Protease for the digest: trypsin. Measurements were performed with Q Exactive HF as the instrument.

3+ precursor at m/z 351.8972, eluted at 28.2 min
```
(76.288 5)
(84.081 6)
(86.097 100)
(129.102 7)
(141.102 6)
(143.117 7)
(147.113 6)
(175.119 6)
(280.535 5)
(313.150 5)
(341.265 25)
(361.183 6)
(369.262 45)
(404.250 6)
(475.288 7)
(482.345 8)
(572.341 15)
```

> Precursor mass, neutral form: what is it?
From (m/z − 1.00728) × 3 we get 1052.670 Da.

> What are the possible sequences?
RLVIPAGSLK (prob. 0.99)

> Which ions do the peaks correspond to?
  86.097 imm(L/I)
  369.262 b(3)
  341.265 a(3)
  572.341 y(6)
  482.345 b(4)
  475.288 y(5)
  129.102 y(1)-H2O
  404.250 y(4)
  147.113 y(1)
  84.081 imm(K-NH3)
  313.150 internal PAGS